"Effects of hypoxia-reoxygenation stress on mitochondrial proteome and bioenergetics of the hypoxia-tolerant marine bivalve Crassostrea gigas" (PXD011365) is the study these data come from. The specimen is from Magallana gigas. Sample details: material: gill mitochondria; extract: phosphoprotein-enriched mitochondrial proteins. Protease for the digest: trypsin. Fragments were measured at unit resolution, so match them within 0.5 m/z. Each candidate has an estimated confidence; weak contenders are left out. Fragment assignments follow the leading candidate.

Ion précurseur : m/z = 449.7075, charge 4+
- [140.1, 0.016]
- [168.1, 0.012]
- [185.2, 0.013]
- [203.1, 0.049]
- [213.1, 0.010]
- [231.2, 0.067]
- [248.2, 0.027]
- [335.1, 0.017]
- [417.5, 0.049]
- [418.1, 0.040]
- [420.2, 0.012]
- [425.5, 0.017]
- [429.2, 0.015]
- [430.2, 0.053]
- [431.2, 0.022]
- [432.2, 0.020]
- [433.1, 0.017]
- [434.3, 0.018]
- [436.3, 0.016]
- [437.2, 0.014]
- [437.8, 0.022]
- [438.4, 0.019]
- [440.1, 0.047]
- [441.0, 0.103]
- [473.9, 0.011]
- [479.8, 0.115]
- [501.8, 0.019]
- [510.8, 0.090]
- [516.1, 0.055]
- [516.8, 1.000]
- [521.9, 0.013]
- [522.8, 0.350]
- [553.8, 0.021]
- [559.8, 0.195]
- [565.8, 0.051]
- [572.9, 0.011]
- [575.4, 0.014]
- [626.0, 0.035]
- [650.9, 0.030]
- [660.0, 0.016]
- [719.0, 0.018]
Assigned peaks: a2 203.1, y2 248.2, y12+++ 479.8, y8++ 510.8, y13+++ 522.8, y14-H2O+++ 559.8, y14+++ 565.8, y10++ 626.0
Suggested sequence: TEEGETEEKKEEETK - 0.99
Elemental formula: C72H118N18O35; Precursor error: +0.1 ppm; Cleavages seen: 6 of 14; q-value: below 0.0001; Measured neutral mass: 1794.801 Da